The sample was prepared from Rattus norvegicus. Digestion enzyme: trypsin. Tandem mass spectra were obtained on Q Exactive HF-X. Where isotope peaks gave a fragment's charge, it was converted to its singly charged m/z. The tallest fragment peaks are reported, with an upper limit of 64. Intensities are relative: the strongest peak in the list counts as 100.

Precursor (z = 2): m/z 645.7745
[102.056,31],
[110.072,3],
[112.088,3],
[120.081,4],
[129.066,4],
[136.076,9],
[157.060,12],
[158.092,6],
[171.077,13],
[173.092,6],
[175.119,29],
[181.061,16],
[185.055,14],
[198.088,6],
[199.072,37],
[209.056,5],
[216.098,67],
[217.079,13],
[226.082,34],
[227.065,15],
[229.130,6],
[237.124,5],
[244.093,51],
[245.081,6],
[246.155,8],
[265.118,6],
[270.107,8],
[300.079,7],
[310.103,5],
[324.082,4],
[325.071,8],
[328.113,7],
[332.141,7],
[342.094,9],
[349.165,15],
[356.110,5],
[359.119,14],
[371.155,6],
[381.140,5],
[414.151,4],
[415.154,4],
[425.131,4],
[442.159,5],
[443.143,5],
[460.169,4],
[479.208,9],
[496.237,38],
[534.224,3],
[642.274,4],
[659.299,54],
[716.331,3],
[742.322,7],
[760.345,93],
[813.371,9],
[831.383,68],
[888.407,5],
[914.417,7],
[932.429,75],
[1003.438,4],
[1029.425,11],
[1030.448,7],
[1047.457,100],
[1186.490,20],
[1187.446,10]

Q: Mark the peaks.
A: y1 +R = 175.119, y2 +A = 246.155, y3 +C = 349.165, y4 +F = 496.237, y5 +Y = 659.299, y6 +T = 760.345, y7 +A = 831.383, y8 +T = 932.429, y9 +D = 1047.457, b2 +NE = 244.093, b3 +D = 359.119, b4 +T = 460.169, y1-NH3 = 158.092, y2-NH3 = 229.130, y3-NH3 = 332.141, y4-NH3 = 479.208, y5-NH3 = 642.274, y7-H2O = 813.371, y8-H2O = 914.417, b2-H2O = 226.082, b2-NH3 = 227.065, b3-NH3 = 342.094, b4-H2O = 442.159, b4-NH3 = 443.143, a2 = 216.098, internal TA = 173.092, internal TY-CO = 237.124, internal TY = 265.118, internal YFC = 414.151, imm(E) = 102.056, imm(R-NH3) = 112.088, imm(F) = 120.081, imm(Y) = 136.076

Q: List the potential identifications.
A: NEDTATYFCAR
Posterior probability: 99%

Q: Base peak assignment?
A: m/z: 1047.457 | Ion: y9 | Description: the last 9 residues (DTATYFCAR), charge 1+

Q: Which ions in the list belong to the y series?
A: y1, y2, y3, y4, y5, y6, y7, y8 and y9.